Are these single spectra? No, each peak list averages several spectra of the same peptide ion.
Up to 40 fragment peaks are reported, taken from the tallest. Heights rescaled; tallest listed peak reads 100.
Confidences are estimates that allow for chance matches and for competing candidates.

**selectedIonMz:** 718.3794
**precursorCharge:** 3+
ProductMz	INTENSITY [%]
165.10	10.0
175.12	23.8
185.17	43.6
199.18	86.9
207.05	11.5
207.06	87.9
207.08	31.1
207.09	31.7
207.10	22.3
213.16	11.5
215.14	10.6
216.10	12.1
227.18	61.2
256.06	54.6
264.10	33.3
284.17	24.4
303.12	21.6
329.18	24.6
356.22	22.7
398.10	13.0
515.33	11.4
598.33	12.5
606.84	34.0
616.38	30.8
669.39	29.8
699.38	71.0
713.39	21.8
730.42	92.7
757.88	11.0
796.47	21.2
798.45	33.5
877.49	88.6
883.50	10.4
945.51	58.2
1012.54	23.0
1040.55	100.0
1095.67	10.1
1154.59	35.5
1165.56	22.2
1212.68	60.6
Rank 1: LLELNENDPGIFVTQSVHK, fairly high, 90%
Mods: none | Chemical formula: C96H153N25O31 | Theoretical neutral mass: 2152.1164 Da | Share of listed intensity explained: 35% | From protein: Constitutive ornithine decarboxylase (speC, P21169) | Location: 329-347 | Organism: Escherichia coli | Order taken from the database: L4-D8, P9-I11, Q15-V17, H18-K19
Interpreted peaks:
199.18 → a2+
699.38 → y6+
227.18 → b2+
1212.68 → y11+
945.51 → y8+
606.84 → y11++
798.45 → y7+
329.18 → internal-VTQ
284.17 → y2+
356.22 → b3+
598.33 → y5+

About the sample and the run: The sample originates from Escherichia coli. Precursors were fragmented using HCD.